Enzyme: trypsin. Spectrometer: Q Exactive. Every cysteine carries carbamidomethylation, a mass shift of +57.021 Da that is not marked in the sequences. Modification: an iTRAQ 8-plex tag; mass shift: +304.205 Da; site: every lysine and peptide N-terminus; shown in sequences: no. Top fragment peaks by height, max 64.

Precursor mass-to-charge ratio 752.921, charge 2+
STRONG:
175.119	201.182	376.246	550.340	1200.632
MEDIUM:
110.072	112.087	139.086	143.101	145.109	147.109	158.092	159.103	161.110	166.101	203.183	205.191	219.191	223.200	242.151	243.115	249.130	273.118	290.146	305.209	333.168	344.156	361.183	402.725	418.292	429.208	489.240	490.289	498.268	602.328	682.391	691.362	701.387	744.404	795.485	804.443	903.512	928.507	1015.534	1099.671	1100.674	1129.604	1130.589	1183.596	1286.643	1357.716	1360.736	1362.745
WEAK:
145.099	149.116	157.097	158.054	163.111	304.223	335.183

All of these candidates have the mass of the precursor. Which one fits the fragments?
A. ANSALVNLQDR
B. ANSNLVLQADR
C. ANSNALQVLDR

(B)
Count the b and y ions that match: 8 for A, 14 for B and 8 for C.

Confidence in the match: very strong, 99%
Assigned peaks: 112.087 is Imm-R-NH3 | 158.092 is y(1)-NH3 | 175.119 is y(1) | 273.118 is y(2)-NH3 | 290.146 is y(2) | 305.209 is whole tag | 344.156 is y(3)-NH3 | 361.183 is y(3) | 376.246 is b(1) | 429.208 is int. NSNL | 489.240 is y(4) | 490.289 is b(2) | 602.328 is y(5) | 691.362 is b(4) | 701.387 is y(6) | 744.404 is precursor-NH3^2 | 804.443 is b(5) | 903.512 is b(6) | 928.507 is y(8) | 1015.534 is y(9) | 1129.604 is y(10)